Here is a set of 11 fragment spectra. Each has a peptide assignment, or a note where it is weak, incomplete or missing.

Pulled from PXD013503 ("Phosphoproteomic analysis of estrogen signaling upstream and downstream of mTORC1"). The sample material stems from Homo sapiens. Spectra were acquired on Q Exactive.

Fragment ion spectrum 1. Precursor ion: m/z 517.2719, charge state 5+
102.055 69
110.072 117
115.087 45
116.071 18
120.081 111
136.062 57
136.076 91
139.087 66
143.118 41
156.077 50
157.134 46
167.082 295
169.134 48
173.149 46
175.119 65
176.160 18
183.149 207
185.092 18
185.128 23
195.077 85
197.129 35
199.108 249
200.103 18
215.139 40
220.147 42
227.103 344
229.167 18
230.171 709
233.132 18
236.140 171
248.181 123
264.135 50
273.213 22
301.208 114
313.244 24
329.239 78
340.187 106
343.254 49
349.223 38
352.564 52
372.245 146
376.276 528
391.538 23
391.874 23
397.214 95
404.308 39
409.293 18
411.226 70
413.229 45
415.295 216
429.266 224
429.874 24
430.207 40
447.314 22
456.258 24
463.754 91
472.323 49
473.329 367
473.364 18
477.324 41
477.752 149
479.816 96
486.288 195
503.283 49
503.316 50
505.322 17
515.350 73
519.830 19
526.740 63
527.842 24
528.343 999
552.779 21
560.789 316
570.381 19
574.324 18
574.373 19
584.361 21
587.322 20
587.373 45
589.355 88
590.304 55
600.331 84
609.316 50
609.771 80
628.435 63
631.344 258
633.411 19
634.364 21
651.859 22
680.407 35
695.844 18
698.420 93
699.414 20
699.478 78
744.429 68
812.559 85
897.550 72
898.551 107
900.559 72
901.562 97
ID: (tmt)-AAGGNS(ph)REPS(ph)PLPELALRK(tmt) isolated at M+1 (firm)
Protein: T-box transcription factor TBX2 (TBX2, Q13207); Measured neutral mass: 2581.323 Da (M+1 peak)
Peaks accounted for: 376.276 = y1, 415.295 = y5^2+, 479.816 = y6^2+, 528.343 = y7^2+, 352.564 = y7^3+, 633.411 = y9^2+, 301.208 = b1, 372.245 = b2, 429.266 = b3, 486.288 = b4, 600.331 = b5, 526.740 = b8^2+, 515.350 = y2-17, 628.435 = y3-17, 699.478 = y4-17, 812.559 = y5-17, 519.830 = y7-17^2+, 413.229 = b7-98^2+, 477.752 = b8-98^2+, 273.213 = a1, 340.187 = internal LPE, 411.226 = internal PELA, 680.407 = internal PELALR, 102.055 = imm E, 230.171 = tag ion

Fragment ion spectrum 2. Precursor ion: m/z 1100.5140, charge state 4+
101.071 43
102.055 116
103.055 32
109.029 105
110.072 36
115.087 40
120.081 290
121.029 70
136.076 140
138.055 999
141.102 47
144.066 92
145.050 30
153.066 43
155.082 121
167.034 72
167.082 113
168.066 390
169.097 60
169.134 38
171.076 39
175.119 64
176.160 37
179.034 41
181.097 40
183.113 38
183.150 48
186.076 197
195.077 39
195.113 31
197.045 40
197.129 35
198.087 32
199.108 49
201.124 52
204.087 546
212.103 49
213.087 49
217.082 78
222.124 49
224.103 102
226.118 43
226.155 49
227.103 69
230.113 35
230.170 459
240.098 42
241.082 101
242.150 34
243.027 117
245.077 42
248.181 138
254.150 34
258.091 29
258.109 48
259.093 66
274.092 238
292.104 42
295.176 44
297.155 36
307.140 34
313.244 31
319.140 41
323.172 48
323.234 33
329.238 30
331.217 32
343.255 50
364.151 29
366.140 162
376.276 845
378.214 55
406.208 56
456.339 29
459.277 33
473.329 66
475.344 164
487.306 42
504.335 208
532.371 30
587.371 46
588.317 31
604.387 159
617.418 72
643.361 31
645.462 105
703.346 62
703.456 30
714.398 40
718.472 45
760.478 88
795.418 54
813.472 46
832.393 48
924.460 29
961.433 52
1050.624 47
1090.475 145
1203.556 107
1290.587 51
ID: no reliable match
Measured neutral mass: 4398.027 Da

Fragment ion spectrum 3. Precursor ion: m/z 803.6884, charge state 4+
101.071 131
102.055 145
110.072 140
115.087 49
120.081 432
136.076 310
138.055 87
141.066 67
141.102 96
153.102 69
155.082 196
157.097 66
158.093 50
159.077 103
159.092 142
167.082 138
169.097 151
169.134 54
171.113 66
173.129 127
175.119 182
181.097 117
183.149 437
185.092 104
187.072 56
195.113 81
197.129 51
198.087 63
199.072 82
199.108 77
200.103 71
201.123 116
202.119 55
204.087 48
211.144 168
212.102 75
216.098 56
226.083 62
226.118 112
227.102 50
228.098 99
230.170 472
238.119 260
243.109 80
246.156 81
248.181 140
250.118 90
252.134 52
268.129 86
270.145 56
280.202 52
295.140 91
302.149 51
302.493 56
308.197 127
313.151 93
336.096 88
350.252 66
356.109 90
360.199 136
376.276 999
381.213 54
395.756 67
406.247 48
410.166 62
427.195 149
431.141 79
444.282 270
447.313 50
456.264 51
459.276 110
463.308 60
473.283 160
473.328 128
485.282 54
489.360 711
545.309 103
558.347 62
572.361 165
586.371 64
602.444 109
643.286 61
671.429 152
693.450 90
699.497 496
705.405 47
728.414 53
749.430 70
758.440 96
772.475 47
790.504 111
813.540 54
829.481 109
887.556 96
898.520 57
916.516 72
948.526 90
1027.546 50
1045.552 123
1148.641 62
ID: unidentified
Measured neutral mass: 3210.724 Da

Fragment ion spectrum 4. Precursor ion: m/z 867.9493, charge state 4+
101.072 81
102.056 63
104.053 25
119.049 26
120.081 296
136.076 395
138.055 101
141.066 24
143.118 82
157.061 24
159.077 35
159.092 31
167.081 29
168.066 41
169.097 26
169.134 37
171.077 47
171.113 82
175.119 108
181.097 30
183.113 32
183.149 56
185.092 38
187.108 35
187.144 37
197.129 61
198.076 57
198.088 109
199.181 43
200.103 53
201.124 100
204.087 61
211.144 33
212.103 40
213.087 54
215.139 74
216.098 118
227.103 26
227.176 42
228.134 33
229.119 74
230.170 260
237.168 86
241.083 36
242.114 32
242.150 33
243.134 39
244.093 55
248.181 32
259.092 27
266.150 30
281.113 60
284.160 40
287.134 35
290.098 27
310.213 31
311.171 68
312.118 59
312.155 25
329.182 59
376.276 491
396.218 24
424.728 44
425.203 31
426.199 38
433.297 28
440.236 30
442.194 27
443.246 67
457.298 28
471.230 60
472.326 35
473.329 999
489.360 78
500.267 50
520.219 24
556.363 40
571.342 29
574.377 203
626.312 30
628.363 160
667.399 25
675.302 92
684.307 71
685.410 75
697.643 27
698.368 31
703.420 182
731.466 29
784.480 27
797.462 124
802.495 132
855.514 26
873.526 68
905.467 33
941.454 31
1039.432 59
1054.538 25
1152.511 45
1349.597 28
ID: none found
Measured neutral mass: 3467.768 Da

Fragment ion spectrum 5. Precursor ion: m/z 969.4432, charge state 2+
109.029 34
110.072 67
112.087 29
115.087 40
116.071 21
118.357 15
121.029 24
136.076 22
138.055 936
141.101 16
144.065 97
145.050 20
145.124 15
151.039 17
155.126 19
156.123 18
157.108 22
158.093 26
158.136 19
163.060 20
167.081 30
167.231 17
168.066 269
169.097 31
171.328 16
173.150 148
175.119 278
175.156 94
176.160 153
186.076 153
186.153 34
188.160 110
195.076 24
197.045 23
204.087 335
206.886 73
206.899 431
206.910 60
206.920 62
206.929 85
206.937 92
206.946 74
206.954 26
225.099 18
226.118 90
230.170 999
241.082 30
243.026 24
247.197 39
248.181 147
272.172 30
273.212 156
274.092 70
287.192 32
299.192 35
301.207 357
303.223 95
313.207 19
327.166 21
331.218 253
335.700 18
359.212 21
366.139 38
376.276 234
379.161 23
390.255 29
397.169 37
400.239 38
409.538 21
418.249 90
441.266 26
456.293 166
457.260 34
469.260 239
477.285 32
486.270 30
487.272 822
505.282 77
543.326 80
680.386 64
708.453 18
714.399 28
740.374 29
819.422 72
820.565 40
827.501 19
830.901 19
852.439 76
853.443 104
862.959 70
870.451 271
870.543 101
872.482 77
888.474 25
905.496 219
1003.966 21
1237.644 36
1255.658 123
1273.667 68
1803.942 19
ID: (tmt)-TSS(ph)PPSS(ph)PQHSPALR (tentative) or (tmt)-TSS(ph)PPS(ph)SPQHSPALR (speculative) or (tmt)-TSSPPS(ph)S(ph)PQHSPALR (speculative)
Protein: PR domain zinc finger protein 2 (PRDM2, Q13029); Measured neutral mass: 1936.872 Da
Peaks accounted for (top candidate): 175.119 = y1, 456.293 = y4, 543.326 = y5, 680.386 = y6, 905.496 = y8, 331.218 = b1, 418.249 = b2, 157.108 = y1-18, 158.093 = y1-17, 888.474 = y8-17, 1255.658 = y12-98, 400.239 = b2-18, 487.272 = b3-98, 303.223 = a1, 390.255 = a2, 110.072 = imm H, 112.087 = imm R-17, 230.170 = tag ion

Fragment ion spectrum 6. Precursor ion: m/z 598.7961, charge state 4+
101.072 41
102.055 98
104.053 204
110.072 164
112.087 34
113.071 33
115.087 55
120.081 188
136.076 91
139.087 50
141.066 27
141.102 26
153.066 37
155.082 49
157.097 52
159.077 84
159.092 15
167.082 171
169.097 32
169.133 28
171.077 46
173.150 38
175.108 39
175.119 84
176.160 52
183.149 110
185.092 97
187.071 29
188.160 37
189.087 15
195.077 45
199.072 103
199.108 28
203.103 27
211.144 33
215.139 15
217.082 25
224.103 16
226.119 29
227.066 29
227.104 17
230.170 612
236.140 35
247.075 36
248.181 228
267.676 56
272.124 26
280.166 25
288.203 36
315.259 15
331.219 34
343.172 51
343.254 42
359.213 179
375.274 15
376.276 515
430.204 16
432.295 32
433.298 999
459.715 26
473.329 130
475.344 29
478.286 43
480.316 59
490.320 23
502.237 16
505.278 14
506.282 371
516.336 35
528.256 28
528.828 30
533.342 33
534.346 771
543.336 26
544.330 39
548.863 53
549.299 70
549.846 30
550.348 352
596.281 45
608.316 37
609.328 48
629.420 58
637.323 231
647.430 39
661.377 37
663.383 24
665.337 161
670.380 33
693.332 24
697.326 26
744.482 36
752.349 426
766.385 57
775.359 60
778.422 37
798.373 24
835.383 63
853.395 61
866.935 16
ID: no peptide assigned
Measured neutral mass: 2391.155 Da

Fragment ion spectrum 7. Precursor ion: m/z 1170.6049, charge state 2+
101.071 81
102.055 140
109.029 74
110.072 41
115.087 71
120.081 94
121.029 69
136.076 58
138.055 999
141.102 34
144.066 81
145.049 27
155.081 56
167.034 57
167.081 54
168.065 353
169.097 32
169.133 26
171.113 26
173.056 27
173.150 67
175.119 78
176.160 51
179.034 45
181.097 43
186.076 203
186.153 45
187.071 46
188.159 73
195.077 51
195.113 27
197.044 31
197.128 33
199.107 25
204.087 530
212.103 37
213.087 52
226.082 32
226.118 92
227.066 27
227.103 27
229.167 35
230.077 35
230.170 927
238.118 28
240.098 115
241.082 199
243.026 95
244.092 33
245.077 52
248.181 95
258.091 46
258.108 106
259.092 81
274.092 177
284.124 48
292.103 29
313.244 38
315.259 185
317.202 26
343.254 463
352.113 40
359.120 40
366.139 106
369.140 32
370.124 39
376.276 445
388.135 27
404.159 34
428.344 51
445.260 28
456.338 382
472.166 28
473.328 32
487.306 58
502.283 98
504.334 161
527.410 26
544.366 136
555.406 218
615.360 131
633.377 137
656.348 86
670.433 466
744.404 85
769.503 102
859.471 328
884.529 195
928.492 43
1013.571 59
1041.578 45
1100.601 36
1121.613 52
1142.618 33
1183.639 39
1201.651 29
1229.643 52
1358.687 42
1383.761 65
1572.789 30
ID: (tmt)-LLVDVDESTLS(ph)PEEQK(tmt) (firm)
Protein: Splicing factor 3B subunit 1 (SF3B1, O75533); Measured neutral mass: 2339.195 Da
Peaks accounted for: 376.276 = y1, 504.334 = y2, 633.377 = y3, 859.471 = y5, 343.254 = b1, 456.338 = b2, 555.406 = b3, 670.433 = b4, 769.503 = b5, 884.529 = b6, 1013.571 = b7, 1100.601 = b8, 1201.651 = b9, 487.306 = y2-17, 615.360 = y3-18, 744.404 = y4-18, 928.492 = y6-98, 1041.578 = y7-98, 1142.618 = y8-98, 1358.687 = y10-98, 1572.789 = y12-98, 1183.639 = b9-18, 1383.761 = b11-98, 315.259 = a1, 428.344 = a2, 527.410 = a3, 1121.613 = prec-98^2+, 101.071 = imm Q, 102.055 = imm E, 230.170 = tag ion

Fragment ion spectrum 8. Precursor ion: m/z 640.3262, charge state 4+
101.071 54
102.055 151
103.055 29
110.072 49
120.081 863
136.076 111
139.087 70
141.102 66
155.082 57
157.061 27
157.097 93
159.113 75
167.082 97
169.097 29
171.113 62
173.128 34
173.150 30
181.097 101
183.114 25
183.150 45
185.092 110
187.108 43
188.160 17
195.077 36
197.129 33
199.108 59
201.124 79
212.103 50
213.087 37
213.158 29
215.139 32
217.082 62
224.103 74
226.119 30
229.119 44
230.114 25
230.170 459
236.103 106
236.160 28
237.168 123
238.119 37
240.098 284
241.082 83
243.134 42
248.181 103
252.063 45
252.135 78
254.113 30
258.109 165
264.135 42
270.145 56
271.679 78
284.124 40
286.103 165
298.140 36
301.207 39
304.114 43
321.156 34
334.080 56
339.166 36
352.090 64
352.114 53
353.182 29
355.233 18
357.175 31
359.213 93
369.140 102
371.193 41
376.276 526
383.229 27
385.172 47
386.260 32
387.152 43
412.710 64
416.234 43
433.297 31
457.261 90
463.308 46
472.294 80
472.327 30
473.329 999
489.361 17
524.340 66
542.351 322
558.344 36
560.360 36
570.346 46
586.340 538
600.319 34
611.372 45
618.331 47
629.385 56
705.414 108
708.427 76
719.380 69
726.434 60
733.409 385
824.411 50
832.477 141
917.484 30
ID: unassigned
Measured neutral mass: 2557.276 Da

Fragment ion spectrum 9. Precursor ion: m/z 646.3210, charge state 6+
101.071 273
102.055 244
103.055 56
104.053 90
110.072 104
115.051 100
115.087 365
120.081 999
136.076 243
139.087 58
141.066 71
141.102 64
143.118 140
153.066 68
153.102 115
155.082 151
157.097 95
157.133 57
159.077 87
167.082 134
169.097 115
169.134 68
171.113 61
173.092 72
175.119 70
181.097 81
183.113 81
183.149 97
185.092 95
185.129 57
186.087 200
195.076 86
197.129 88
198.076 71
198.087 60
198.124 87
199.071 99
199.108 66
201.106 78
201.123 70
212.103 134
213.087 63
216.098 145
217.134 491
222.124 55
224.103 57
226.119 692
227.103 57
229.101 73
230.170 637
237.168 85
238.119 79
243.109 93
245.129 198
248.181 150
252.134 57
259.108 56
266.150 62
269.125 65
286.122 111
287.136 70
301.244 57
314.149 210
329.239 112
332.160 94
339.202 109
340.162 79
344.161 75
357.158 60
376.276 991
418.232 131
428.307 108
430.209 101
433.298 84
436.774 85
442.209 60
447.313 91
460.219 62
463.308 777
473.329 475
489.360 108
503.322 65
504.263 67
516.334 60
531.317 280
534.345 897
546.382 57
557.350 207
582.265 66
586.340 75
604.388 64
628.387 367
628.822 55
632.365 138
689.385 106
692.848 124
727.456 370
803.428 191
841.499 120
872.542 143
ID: unidentified
Measured neutral mass: 3871.882 Da

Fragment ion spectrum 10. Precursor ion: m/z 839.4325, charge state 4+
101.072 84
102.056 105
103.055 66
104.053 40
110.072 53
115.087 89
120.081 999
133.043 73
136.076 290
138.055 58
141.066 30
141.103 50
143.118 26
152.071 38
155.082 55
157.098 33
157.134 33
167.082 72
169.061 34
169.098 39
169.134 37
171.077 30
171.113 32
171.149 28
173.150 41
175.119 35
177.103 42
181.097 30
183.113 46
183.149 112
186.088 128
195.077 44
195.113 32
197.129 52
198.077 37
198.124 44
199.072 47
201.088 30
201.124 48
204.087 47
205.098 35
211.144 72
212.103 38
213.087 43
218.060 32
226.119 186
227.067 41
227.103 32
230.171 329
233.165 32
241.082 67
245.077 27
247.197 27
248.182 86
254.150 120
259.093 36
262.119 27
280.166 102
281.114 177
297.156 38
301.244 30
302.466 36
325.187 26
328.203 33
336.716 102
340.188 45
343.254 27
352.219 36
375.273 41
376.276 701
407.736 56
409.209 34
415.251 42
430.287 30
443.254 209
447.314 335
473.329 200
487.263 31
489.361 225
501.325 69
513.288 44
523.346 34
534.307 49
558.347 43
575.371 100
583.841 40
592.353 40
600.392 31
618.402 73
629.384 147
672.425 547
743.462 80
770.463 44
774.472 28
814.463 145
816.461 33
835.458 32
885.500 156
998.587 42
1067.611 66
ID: no reliable match
Measured neutral mass: 3353.701 Da

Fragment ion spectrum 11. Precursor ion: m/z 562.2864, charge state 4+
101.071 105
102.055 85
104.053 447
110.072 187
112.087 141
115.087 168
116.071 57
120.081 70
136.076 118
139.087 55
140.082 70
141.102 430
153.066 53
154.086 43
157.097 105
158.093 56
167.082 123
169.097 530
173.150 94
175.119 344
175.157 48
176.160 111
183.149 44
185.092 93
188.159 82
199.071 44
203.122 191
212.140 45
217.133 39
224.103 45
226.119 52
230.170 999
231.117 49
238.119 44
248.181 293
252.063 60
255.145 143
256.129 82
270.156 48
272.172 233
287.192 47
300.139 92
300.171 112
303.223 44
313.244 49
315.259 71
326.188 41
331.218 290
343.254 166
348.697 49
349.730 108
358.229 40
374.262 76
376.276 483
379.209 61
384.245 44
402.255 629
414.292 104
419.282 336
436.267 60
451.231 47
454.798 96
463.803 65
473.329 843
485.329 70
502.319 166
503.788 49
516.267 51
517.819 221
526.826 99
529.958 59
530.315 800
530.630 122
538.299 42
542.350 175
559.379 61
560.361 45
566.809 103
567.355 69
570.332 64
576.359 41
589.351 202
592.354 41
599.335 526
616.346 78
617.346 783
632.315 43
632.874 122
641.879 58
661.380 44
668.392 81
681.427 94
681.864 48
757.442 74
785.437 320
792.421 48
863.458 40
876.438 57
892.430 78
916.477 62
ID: no confident match
Measured neutral mass: 2245.116 Da